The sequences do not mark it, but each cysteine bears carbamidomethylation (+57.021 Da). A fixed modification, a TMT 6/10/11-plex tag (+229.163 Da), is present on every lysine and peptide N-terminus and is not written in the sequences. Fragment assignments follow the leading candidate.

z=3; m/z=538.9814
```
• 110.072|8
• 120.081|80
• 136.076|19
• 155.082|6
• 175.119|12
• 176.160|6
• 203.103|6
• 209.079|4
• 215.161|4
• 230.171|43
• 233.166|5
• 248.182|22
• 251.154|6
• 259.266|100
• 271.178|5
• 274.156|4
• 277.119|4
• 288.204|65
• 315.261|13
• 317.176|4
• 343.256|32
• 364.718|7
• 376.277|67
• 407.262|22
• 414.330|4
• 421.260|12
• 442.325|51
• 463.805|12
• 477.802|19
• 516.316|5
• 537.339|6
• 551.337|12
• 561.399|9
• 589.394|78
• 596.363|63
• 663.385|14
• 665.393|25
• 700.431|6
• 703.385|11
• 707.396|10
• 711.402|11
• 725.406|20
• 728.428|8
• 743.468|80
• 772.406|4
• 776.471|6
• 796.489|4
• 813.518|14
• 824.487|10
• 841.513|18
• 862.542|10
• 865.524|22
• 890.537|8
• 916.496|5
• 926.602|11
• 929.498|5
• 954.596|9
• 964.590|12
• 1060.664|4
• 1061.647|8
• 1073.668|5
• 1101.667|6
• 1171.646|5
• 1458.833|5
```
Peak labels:
| m/z | ion |
|---|---|
| 120.08 | Imm-F |
| 743.47 | b5 |
| 589.39 | b3 |
| 376.28 | y1 |
| 596.36 | y3 |
| 442.33 | b2 |
| 230.17 | cleaved tag |
| 343.26 | b1 |
| 725.41 | y4 |
| 136.08 | Imm-Y |
| 315.26 | a1 |
| 707.40 | y4-H2O |
| 862.54 | a6 |
| 561.40 | a3 |
| 890.54 | b6 |
| 155.08 | int(PG) |
| 929.50 | y6 |
| 414.33 | a2 |
| 277.12 | int(FE) |
Proposed peptide: IVFPGFEGYK, probability 99%
PTMs: only the fixed ones; Molecular formula: C74[13C]8H121N13[15N]2O18; Precursor error: +0.0 ppm; Matched intensity: 51%; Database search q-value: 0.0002; From protein: 3'-5' exonuclease DinG (dinG, P54394); Measured neutral mass: 1613.922 Da; Order taken from the database: G8-Y9

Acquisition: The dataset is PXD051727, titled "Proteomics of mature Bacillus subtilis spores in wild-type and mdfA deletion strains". This one is from Bacillus subtilis PY79. Sample details: strain: PY79; material: mature spores; extract: high pH reversed-phase peptide fraction; fraction: 7. The protease here was trypsin. The data come from Orbitrap Fusion.